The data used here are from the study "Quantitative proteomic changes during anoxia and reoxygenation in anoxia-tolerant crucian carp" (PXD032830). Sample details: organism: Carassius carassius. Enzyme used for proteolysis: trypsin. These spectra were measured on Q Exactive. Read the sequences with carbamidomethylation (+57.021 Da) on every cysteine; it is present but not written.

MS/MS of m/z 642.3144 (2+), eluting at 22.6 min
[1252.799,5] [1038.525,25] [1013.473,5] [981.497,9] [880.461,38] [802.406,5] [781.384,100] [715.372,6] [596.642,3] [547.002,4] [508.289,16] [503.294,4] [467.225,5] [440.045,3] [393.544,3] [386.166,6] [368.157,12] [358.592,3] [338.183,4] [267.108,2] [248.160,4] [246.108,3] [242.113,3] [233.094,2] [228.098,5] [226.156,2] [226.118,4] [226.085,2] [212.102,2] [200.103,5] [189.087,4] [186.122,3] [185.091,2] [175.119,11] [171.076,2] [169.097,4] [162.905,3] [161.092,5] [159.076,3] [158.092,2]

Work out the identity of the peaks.
| m/z | ion |
|---|---|
| 158.092 | y1-17 |
| 159.076 | internal GT |
| 175.119 | y1 |
| 228.098 | b3-18 |
| 246.108 | b3 |
| 338.183 | y2 |
| 386.166 | b5-18 |
| 508.289 | y4 |
| 781.384 | y7 |
| 880.461 | y8 |
| 981.497 | y9 |
| 1038.525 | y10 |

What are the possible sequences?
SGTGTVGSEAVYR
Conf.: 99%
Lower-ranked matches: none

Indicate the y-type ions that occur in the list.
y1, y2, y4, y7, y8, y9 and y10.